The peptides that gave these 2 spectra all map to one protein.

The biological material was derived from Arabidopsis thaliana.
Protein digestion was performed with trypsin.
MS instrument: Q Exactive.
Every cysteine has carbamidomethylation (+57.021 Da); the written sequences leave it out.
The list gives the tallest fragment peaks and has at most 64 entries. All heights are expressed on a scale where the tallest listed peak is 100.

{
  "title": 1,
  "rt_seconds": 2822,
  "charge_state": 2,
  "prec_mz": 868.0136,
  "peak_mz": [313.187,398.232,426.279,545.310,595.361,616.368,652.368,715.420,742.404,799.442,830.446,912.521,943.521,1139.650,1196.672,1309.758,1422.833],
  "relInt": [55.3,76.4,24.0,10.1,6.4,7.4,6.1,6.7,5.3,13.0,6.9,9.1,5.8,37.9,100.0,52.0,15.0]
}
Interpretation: IAQIIGPVLDVAFPPGK
Est. probability: 0.99
Other contenders: none
What each peak is: y12 (1196.672); b3 (313.187); y13 (1309.758); y11 (1139.650); b4 (426.279); y14 (1422.833); y5 (545.310); y8 (830.446); y7 (715.420); y9 (943.521)

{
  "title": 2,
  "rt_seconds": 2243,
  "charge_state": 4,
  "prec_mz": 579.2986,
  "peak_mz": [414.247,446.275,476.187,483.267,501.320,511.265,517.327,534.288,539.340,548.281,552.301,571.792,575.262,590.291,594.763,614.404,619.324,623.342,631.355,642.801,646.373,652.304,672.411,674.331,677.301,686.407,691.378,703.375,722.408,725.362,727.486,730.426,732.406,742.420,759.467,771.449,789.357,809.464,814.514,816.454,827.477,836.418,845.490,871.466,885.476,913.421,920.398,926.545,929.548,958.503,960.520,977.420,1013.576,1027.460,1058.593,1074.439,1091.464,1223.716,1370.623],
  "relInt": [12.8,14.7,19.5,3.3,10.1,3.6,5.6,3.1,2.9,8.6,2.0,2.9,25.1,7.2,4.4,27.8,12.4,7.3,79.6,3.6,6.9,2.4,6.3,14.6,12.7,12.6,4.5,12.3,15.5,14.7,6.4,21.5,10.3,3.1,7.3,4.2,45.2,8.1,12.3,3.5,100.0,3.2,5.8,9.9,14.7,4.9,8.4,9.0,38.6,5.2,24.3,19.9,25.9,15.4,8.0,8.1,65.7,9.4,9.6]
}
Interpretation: RGM(ox)DVVDMGNPLSVPVGGATLGR
Est. probability: 0.99
Other contenders: none
What each peak is: y9 (827.477); y7 (631.355); b10 (1091.464); b7 (789.357); y11 (1013.576); b5 (575.262); y8 (730.426); b9 (977.420); b10-CH4SO (1027.460); b7-CH4SO (725.362); y4 (446.275); b6 (674.331); y9^2 (414.247); b13-H2O (1370.623); y13 (1223.716); y10 (926.545); b8 (920.398); y9-H2O (809.464); b10-NH3 (1074.439); b9-CH4SO (913.421); b11^2 (594.763); b5-CH4SO (511.265)

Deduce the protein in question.
ATP synthase subunit beta, chloroplastic (atpB, P19366).

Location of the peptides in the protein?
IAQIIGPVLDVAFPPGK (23-39), RGMDVVDMGNPLSVPVGGATLGR (87-109).

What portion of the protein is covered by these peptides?
Of the 498 residues in the protein, the peptides cover 40, or 8%.